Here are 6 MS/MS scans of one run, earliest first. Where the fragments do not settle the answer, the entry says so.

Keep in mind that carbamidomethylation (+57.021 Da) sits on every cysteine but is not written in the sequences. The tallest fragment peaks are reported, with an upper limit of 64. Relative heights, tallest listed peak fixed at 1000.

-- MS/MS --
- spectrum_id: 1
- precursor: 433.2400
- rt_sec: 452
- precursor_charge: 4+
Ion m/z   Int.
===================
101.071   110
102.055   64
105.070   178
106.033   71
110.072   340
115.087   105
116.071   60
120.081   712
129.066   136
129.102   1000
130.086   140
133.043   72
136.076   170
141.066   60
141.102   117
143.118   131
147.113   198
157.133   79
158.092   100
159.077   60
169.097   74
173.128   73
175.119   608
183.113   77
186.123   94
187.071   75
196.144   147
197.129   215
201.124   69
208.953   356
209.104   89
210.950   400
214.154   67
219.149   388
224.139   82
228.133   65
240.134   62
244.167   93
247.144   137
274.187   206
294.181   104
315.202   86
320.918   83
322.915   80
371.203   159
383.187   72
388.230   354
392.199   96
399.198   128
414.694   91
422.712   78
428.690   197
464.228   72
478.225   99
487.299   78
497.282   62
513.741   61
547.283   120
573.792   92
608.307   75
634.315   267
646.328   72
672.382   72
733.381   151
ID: QILTKGEVQVSDKER
Confidence: 0.90
Competing matches: none
Cleavages seen: 5 of 14
Peak annotations: a1 (101.07), E immonium (102.06), y1-NH3 (158.09), y1 (175.12), a2 (214.15), b2-H2O (224.14), y7-NH3++ (422.71), y4 (547.28), y10++ (573.79), y5 (634.32), y6 (733.38)

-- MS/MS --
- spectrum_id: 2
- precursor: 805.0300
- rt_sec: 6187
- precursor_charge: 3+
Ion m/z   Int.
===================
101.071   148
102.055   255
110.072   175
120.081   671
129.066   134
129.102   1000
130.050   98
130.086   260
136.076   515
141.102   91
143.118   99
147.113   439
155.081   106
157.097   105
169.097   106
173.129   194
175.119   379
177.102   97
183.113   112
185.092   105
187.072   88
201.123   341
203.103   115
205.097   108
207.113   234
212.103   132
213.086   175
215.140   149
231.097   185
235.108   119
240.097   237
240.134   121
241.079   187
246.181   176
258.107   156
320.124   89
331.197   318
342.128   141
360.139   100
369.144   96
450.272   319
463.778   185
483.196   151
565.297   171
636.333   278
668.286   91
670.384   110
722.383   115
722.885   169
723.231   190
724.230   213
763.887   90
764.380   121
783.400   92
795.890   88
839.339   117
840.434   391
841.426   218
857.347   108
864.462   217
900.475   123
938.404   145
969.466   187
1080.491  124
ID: GGGSGGGAGGAGGGVTEEQEGFADGFVK picked at isotope +1
Confidence: 0.90
Competing matches: none
Cleavages seen: 8 of 27
Peak annotations: Q immonium (101.07), E immonium (102.06), F immonium (120.08), y1-H2O (129.10), y1-NH3 (130.09), y1 (147.11), y2 (246.18), internal DGF (320.12), internal TEE-H2O (342.13), internal TEE (360.14), y4 (450.27), b8-H2O (483.20), y5 (565.30), y6 (636.33), y7 (783.40), b14-H2O (839.34), b14 (857.35), b15-H2O (938.40), y9 (969.47), y10-NH3 (1080.49)

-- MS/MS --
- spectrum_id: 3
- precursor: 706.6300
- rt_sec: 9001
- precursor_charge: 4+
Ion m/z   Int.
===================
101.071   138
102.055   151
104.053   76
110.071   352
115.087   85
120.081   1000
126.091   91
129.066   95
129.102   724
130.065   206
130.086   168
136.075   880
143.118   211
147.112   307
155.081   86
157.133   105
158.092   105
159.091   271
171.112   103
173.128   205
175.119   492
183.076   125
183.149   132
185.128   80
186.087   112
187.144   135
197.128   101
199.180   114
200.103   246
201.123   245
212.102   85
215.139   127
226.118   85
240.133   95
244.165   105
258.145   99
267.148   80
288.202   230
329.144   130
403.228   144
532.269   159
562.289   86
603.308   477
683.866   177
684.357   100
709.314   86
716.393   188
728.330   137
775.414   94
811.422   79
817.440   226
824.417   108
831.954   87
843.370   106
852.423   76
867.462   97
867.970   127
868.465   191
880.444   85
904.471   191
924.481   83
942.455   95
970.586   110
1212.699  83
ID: KKGGPSPGDVEAIKNAIANASTLAEVER picked at isotope +1
Confidence: 0.75
Competing matches: KKGGPSPGDVEAIKNAIAN[Deamidated]ASTLAEVER (0.15)
Peak annotations (first sequence): E immonium (102.06), b2++ (129.10), y1-NH3 (158.09), y1 (175.12), internal GGP (212.10), y3 (403.23), y4 (532.27), b12++ (562.29), y5 (603.31), y6 (716.39), b16++ (775.41), y7 (817.44), b9 (824.42), b17++ (831.95), y8 (904.47)

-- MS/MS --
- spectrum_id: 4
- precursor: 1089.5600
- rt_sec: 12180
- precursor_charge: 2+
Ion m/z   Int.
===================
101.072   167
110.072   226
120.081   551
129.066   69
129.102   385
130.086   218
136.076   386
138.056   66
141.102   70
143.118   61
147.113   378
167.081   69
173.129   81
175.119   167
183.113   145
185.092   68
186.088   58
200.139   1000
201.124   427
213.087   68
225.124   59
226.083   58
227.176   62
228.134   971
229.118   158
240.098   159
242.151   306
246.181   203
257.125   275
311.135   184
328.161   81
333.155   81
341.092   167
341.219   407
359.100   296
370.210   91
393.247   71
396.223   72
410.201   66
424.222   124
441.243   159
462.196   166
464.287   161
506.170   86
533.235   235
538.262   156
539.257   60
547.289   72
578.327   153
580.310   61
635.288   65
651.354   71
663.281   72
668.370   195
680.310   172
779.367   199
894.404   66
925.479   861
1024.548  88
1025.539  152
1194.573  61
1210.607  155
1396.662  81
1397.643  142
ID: NIIQQAIDAGEVPSYNAFVK picked at isotope +1
Confidence: 0.85
Competing matches: none
Cleavages seen: 12 of 19
Peak annotations: Q immonium (101.07), F immonium (120.08), internal AG (129.07), y1-H2O (129.10), y1-NH3 (130.09), Y immonium (136.08), y1 (147.11), internal PS-H2O (167.08), internal PS (185.09), internal NA (186.09), a2 (200.14), internal ID-CO (201.12), internal II (227.18), b2 (228.13), internal ID (229.12), internal IQ (242.15), y2 (246.18), internal QQ (257.13), internal QQA (328.16), internal NAF (333.16), b3 (341.22), internal IQQ (370.21), y3 (393.25), internal IQQA (441.24), internal PSYN (462.20), y4 (464.29), internal PSYNA (533.24), y5 (578.33), b5-NH3 (580.31), b6-NH3 (651.35), b6 (668.37), y8 (925.48), b10 (1024.55), y11 (1210.61), y13 (1396.66)

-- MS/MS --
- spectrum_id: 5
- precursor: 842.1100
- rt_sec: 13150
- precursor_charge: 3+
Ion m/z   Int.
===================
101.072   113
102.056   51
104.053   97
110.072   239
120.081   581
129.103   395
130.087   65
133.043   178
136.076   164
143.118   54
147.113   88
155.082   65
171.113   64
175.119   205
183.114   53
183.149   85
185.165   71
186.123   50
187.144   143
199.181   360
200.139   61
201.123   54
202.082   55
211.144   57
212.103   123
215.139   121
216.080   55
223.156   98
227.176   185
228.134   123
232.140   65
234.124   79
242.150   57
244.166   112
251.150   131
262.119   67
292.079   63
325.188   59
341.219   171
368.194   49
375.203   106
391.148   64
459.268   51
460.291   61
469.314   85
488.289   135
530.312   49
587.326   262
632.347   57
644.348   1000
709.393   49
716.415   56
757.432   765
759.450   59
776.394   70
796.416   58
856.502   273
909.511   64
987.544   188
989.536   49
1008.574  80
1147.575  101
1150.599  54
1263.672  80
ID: IINFIKFDTGNLCMVIGGANLGR picked at isotope +1
Confidence: 0.90
Competing matches: none
Cleavages seen: 13 of 22
Peak annotations: M immonium (104.05), F immonium (120.08), C(cam) immonium (133.04), internal IG-CO (143.12), internal IG (171.11), y1 (175.12), a2 (199.18), internal IN-CO (200.14), b2 (227.18), internal IN (228.13), y2 (232.14), internal NF-CO (234.12), internal NF (262.12), internal CM (292.08), b3 (341.22), internal INF (375.20), internal CMV (391.15), y4 (459.27), a4 (460.29), b4 (488.29), y6 (587.33), b11++ (632.35), y7 (644.35), y8 (757.43), y9 (856.50), y10 (987.54), y11 (1147.58), b11 (1263.67)

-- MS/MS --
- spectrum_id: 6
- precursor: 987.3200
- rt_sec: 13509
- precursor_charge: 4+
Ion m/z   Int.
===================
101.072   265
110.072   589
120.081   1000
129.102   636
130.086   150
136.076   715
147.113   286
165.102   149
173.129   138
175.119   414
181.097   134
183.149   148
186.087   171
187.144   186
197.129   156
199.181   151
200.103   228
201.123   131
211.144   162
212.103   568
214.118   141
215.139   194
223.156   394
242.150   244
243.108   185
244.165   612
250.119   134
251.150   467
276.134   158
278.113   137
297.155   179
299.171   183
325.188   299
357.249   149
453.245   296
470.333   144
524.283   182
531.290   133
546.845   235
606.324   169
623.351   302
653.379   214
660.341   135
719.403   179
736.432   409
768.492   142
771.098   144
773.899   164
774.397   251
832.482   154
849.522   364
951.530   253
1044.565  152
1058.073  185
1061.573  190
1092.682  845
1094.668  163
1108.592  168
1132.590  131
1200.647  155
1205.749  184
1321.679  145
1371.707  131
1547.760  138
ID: HLQLAIRNDEELN[Deamidated]KLLGGVTIAQGGVLPNIQAVLLPK
Confidence: 0.90
Competing matches: none
Cleavages seen: 15 of 36
Peak annotations: Q immonium (101.07), H immonium (110.07), y1-H2O (129.10), y1-NH3 (130.09), y1 (147.11), internal GGV (214.12), a2 (223.16), internal QGG (243.11), y2 (244.17), b2 (251.15), internal QAV (299.17), internal LPN (325.19), y3 (357.25), internal PNIQ (453.25), y4 (470.33), internal PNIQA (524.28), b9++ (531.29), y10++ (546.85), internal PNIQAV (623.35), b11++ (660.34), y7 (768.49), b13++ (774.40), b16++ (951.53), b9-NH3 (1044.57), b19++ (1058.07), b9 (1061.57), y10 (1092.68), b20++ (1108.59), b22++ (1200.65), y11 (1205.75), b13 (1547.76)

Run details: The sample under study is from Homo sapiens. The digestion used trypsin. Method used for fragmentation: HCD.